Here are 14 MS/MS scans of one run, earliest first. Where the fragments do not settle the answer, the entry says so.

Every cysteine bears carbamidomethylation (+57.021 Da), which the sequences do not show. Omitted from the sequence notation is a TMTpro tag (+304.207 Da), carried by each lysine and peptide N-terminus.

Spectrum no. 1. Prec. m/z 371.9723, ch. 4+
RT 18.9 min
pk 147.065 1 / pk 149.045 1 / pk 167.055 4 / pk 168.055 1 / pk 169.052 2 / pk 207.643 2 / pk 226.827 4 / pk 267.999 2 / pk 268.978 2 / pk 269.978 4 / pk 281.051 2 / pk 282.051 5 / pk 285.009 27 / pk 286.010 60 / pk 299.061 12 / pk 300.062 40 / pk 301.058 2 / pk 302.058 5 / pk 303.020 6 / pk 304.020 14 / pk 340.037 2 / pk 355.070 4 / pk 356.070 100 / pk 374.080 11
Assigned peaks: nothing assigned
Top candidate: HQGGGHKR (prob. 0.60); or anything else (prob. 0.40)

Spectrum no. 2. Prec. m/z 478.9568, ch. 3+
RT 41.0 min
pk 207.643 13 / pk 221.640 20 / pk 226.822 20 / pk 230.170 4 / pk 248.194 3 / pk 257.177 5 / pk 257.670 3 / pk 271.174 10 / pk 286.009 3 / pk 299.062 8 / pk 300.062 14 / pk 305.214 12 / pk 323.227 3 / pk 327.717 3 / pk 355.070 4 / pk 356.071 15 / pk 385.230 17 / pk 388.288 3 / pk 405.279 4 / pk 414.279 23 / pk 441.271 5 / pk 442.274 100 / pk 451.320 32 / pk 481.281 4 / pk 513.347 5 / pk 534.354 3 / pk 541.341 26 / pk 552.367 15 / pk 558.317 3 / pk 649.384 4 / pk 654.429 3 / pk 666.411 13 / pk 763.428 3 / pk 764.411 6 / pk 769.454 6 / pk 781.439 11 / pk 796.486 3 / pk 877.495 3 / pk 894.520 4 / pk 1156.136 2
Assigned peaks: 451.320 y1 +K, 552.367 y2 +T, 666.411 y3 +N, 781.439 y4 +D, 894.520 y5 +L, 442.274 b1 +H, 221.640 b1++, 541.341 b2 +V, 271.174 b2++, 654.429 b3 +L, 327.717 b3++, 769.454 b4 +D, 385.230 b4++, 534.354 y2-H2O, 649.384 y3-NH3, 763.428 y4-H2O, 764.411 y4-NH3, 877.495 y5-NH3, 414.279 a1, 513.347 a2, 305.214 intact tag
Top candidate: HVLDNTK (prob. 0.99)
Molecular formula: C51[13C]14H109N13[15N]4O18; Calculated monoisotopic mass: 1433.8488 Da; Bonds covered: 6 of 6; Order taken from the database: none

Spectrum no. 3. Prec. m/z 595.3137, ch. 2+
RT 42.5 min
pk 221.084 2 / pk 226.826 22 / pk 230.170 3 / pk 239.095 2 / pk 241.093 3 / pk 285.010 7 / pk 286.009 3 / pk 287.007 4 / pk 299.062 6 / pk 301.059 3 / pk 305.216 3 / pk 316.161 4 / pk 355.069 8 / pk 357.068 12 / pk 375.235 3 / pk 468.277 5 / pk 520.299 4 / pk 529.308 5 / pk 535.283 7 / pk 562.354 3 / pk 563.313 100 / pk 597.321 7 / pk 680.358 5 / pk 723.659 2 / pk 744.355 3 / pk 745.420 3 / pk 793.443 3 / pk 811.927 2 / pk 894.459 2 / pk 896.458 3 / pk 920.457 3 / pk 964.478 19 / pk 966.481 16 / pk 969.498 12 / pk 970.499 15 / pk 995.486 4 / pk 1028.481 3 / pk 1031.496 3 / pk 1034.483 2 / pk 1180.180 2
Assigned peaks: 468.277 b1 +Y, 597.321 b2 +E, 744.355 b3 +M[Oxidation], 316.161 y3-NH3, 529.308 y5-CH4SO, 680.358 b3-CH4SO, 793.443 b4-CH4SO, 563.313 parent-CH4SO++, 305.216 intact tag
Top candidate: YEM[Oxidation]ITGR (prob. 0.85); or anything else (prob. 0.15)
Molecular formula: C45[13C]7H85N11[15N]2O16S; Calculated monoisotopic mass: 1188.6133 Da; Bonds covered: 3 of 6; Order taken from the database: I4-R7

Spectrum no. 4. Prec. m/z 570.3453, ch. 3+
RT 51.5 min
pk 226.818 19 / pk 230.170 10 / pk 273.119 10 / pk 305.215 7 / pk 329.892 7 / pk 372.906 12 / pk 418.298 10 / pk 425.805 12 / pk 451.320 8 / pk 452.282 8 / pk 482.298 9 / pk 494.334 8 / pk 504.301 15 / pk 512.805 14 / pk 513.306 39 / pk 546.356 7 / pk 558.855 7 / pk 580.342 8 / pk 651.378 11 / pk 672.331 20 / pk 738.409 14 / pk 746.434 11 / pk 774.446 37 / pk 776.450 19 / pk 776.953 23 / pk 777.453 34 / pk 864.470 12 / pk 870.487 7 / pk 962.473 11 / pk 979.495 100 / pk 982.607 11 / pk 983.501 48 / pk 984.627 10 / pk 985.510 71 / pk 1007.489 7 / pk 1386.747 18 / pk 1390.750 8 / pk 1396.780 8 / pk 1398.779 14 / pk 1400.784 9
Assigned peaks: 482.298 y5++, 418.298 b1 +L, 546.356 b2 +Q, 746.434 b4 +AE, 305.215 intact tag
Top candidate: LQAELNKER (prob. 0.90)
Molecular formula: C62[13C]14H131N17[15N]4O22; Calculated monoisotopic mass: 1708.0129 Da; Bonds covered: 3 of 8; Order taken from the database: A3-E4, L5-R9

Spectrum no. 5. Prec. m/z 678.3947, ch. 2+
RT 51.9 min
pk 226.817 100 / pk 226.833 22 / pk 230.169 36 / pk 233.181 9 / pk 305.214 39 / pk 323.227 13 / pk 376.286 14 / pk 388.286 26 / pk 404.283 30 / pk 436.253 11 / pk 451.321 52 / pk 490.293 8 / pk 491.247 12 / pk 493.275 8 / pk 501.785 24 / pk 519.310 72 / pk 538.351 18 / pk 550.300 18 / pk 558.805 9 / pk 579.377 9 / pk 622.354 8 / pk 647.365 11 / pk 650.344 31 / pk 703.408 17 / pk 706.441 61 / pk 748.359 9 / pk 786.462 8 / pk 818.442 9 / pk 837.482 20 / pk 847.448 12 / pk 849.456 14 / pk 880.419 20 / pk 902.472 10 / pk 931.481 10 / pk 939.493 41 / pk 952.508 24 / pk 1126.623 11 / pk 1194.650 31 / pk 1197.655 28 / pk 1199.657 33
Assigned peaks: 451.321 y1 +K, 538.351 y2 +S, 706.441 y4 +PA, 837.482 y5 +M, 952.508 y6 +D, 404.283 b1 +V, 519.310 b2 +D, 650.344 b3 +M, 818.442 b5 +PA, 376.286 a1, 622.354 a3, 305.214 intact tag
Top candidate: VDMPASK (prob. 0.99)
Molecular formula: C47[13C]14H104N10[15N]4O17S; Calculated monoisotopic mass: 1354.7776 Da; Bonds covered: 5 of 6; Order taken from the database: P4-A5

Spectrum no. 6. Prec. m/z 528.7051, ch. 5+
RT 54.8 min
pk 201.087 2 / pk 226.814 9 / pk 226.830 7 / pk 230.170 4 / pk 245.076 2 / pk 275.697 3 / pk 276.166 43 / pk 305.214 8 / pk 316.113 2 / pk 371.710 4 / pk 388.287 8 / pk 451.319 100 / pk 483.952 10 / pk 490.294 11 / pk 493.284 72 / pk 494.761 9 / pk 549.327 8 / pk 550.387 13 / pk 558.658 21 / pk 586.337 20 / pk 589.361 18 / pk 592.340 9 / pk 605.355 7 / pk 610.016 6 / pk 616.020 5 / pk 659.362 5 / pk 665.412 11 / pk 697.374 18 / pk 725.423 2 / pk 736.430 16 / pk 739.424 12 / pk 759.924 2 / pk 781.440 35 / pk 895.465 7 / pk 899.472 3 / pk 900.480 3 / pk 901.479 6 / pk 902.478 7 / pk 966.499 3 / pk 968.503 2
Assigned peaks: 451.319 y1 +K, 550.387 y2 +V, 275.697 y2++, 665.412 y3 +D, 490.294 b2 +NA, 589.361 b3 +V, 736.430 b4 +F, 494.761 b6++ +HD, 739.424 b8++ +GK, 493.284 b8+++, 558.658 b10+++ +PV, 592.340 b11+++ +T, 616.020 b12+++ +A, 697.374 b14+++ +ED, 201.087 internal-AE, 245.076 internal-ED, 316.113 internal-AED, 605.355 internal-DGK, 305.214 intact tag
Top candidate: NAVFHDGKPVTAEDVK (prob. 0.99)
Molecular formula: C100[13C]21H194N24[15N]6O34; Calculated monoisotopic mass: 2638.4900 Da; Bonds covered: 11 of 15; Order taken from the database: N1-A2, H5-D6, G7-K8, P9-V10

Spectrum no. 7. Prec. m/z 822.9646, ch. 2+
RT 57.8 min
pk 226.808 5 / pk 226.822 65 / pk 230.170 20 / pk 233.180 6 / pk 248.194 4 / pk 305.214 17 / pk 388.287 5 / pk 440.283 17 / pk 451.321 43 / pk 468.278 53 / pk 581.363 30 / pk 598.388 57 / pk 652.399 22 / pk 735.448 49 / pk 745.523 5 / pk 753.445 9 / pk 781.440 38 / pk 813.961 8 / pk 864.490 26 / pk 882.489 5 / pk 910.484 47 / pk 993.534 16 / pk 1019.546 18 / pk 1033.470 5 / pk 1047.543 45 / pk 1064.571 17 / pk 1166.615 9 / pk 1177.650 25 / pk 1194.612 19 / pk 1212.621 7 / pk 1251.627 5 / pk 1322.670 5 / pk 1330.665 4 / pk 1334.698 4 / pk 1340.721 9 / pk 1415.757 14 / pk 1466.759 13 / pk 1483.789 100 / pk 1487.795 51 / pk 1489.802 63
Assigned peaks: 451.321 y1 +K, 598.388 y2 +F, 735.448 y3 +H, 864.490 y4 +E, 993.534 y5 +E, 1064.571 y6 +A, 1177.650 y7 +L, 468.278 b1 +Y, 581.363 b2 +L, 652.399 b3 +A, 781.440 b4 +E, 910.484 b5 +E, 1047.543 b6 +H, 1194.612 b7 +F, 440.283 a1, 753.445 a4, 882.489 a5, 1019.546 a6, 1166.615 a7, 813.961 parent-H2O++, 305.214 intact tag
Top candidate: YLAEEHFK (prob. 0.99)
Molecular formula: C65[13C]14H119N13[15N]4O20; Calculated monoisotopic mass: 1643.9168 Da; Bonds covered: 7 of 7; Order taken from the database: none

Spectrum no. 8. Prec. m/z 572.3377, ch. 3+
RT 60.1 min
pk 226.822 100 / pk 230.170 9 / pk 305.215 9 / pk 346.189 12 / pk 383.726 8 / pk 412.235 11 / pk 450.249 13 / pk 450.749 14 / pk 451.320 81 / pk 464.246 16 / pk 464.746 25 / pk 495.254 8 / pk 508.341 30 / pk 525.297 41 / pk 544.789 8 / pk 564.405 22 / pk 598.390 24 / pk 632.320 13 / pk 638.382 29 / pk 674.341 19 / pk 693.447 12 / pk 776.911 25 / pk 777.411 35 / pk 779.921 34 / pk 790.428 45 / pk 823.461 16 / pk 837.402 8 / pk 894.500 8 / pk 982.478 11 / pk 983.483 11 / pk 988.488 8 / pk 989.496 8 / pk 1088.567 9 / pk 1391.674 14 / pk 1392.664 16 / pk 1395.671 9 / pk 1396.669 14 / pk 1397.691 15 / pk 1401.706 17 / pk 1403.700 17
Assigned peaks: 451.320 y1 +K, 564.405 y2 +I, 693.447 y3 +E, 525.297 b2 +GY, 638.382 b3 +L, 823.461 b5 +QG, 894.500 b6 +A, 305.215 intact tag
Top candidate: GYLQGAQEIK (prob. 0.99)
Molecular formula: C65[13C]14H129N15[15N]4O22; Calculated monoisotopic mass: 1713.9911 Da; Bonds covered: 7 of 9; Order taken from the database: G1-Y2, Q4-G5

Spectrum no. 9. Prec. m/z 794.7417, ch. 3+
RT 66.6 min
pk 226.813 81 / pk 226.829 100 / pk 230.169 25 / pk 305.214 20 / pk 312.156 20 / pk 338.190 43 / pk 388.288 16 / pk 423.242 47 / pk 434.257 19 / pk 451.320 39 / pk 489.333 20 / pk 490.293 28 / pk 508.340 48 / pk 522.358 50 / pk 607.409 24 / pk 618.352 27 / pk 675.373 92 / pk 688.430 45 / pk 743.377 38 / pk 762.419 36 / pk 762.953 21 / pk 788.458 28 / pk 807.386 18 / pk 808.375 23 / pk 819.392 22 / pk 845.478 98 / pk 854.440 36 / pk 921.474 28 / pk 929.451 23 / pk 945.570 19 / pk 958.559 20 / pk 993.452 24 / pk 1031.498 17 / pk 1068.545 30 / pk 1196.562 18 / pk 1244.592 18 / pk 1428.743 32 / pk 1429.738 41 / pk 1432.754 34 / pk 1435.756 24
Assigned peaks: 807.386 y7, 993.452 y8 +W, 490.293 b2 +GQ, 618.352 b3 +Q, 675.373 b4 +G, 788.458 b5 +I, 845.478 b6 +G, 958.559 b7 +I, 743.377 y7-CH4SO, 929.451 y8-CH4SO, 305.214 intact tag
Top candidate: GQQGIGISAATTWAQM[Oxidation]TNAR (prob. 0.90)
Molecular formula: C94[13C]7H165N29[15N]2O33S; Calculated monoisotopic mass: 2381.2082 Da; Bonds covered: 8 of 19; Order taken from the database: G1-Q2, S8-T12, A14-R20

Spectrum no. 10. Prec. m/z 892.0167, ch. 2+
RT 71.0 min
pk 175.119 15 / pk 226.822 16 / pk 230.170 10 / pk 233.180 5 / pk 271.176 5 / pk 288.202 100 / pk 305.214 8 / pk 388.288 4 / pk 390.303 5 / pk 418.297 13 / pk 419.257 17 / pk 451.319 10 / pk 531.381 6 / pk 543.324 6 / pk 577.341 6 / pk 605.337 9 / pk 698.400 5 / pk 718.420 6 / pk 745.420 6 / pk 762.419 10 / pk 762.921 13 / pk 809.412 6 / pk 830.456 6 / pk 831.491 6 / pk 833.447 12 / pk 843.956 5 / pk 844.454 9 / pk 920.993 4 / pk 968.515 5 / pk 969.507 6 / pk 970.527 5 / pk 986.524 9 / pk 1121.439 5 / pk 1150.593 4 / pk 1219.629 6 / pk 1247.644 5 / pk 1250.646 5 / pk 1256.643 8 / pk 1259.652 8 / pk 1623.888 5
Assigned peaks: 451.319 y1 +K, 418.297 b1 +I, 531.381 b2 +I, 831.491 b5 +AND, 1219.629 b9, 390.303 a1, 305.214 intact tag
Top candidate: IIANDMGAEIK (prob. 0.90)
Molecular formula: C66[13C]14H137N15[15N]4O23S; Calculated monoisotopic mass: 1782.0207 Da; Bonds covered: 5 of 10; Order taken from the database: A3-D5, M6-E9

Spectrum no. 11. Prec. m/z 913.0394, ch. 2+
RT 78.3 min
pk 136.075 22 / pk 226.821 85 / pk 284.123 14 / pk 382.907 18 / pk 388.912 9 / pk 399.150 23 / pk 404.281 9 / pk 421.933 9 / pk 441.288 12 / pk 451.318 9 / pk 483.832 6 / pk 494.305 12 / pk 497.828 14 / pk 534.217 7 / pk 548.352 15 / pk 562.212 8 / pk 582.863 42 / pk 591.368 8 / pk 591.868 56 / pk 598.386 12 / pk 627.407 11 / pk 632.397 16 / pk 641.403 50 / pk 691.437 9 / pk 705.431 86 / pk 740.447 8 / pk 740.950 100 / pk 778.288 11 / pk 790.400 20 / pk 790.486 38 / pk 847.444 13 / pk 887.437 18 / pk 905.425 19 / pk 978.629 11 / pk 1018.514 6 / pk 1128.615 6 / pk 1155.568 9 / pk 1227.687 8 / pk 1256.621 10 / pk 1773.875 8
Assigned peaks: 451.318 y1 +K, 598.386 y2 +F, 441.288 y5++ +LAV, 978.629 y6 +P, 404.281 b1 +V, 847.444 b5, 1128.615 b8 +PLA, 1227.687 b9 +V
Top candidate: VQGEEPLAVFK (prob. 0.90)
Molecular formula: C72[13C]14H139N15[15N]4O23; Calculated monoisotopic mass: 1824.0642 Da; Bonds covered: 6 of 10; Order taken from the database: Q2-E5, L7-A8
Looks chimeric with: KGSITSVQAVYVPADDYTDPAPATTFTHLDATTNLDR/5 at m/z 912.87, with 790.400 y7, 905.425 y8, 1018.514 y9, 1155.568 y10, 1256.621 y11, 1773.875 y16

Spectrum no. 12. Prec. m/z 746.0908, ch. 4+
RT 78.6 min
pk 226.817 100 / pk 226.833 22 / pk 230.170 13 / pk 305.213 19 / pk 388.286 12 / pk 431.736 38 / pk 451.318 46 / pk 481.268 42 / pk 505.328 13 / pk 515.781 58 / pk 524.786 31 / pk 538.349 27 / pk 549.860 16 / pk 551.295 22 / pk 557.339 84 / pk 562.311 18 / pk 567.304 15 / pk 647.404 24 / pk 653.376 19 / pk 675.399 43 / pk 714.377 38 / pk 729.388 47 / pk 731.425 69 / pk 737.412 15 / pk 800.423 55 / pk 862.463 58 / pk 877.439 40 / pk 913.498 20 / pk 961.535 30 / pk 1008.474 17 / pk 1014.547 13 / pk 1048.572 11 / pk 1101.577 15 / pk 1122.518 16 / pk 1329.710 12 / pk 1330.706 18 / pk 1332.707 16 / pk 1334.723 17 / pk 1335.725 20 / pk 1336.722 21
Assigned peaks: 451.318 y1 +K, 538.349 y2 +S, 653.376 y3 +D, 567.304 b2 +FD, 714.377 b3 +F, 877.439 b4 +Y, 1008.474 b5 +M, 1122.518 b6 +N, 305.213 intact tag
Top candidate: FDFYMNPGMSESQDSGSGSDSK (prob. 0.90)
Molecular formula: C114[13C]14H191N27[15N]4O46S2; Calculated monoisotopic mass: 2980.3352 Da; Bonds covered: 8 of 21; Order taken from the database: F1-D2, P7-S19

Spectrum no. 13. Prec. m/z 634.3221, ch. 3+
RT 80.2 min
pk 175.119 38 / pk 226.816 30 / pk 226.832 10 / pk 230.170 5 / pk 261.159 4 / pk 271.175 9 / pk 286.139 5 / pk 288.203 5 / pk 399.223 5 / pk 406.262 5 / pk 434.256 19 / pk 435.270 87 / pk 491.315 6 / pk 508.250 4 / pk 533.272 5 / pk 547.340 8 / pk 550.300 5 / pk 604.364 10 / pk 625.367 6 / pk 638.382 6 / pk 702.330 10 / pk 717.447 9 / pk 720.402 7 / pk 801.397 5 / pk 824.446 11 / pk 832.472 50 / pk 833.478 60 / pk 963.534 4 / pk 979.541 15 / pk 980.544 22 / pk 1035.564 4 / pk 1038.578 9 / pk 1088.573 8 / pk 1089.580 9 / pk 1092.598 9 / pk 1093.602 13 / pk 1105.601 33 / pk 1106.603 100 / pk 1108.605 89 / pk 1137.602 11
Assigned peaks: 175.119 y1 +R, 508.250 y4 +AFD, 702.330 y6 +GH, 801.397 y7 +V, 491.315 b2 +SV, 638.382 b3 +F, 824.446 b5 +AD
Top candidate: SVFADFEVGHAFDR (prob. 0.90)
Molecular formula: C81[13C]7H126N20[15N]2O25; Calculated monoisotopic mass: 1899.9440 Da; Bonds covered: 7 of 13; Order taken from the database: S1-V2, A4-D5, F6-E7, G9-H10, A11-D13
Looks chimeric with: ELGLDFIR/2 at m/z 633.87, with 288.203 y2, 435.270 y3, 547.340 b2, 550.300 y4, 604.364 b3, 717.447 b4, 720.402 y6, 832.472 b5, 979.541 b6

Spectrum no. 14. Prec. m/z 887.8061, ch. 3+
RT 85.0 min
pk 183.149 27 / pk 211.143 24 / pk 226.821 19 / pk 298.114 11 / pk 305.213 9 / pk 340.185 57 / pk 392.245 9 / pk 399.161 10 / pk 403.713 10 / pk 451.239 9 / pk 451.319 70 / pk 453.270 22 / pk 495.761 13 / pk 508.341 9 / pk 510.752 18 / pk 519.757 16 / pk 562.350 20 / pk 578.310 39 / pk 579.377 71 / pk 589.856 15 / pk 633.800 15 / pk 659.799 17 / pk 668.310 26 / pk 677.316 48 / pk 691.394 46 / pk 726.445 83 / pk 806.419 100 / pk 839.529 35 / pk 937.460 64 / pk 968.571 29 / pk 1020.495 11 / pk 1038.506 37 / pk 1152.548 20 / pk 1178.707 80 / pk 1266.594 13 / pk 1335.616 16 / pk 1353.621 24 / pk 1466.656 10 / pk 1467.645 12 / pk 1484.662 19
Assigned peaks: 451.319 y1 +K, 508.341 y2 +G, 305.213 intact tag
Top candidate: EAQNTAALLTTFNEVDMGK (prob. 0.60); or anything else (prob. 0.40)
Looks chimeric with: SGEIDMTNNSMPIELFQK/3 at m/z 888.13, with 578.310 b3, 579.377 y2, 691.394 b4, 726.445 y3, 806.419 b5, 839.529 y4, 937.460 b6, 968.571 y5, 1038.506 b7, 1152.548 b8, 1178.707 y7, 1266.594 b9, 1353.621 b10, 1484.662 b11

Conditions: The sample derives from Bdellovibrio bacteriovorus HD100. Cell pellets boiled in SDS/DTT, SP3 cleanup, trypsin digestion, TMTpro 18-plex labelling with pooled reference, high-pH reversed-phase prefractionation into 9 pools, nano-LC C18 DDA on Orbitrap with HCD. Sample details: strain: HD100 and K-12 MG1655; material: cell pellet; genotype: wild type; medium: Ca/HEPES buffer. Peptides were produced with trypsin as the protease. Instrument = Orbitrap Fusion Lumos.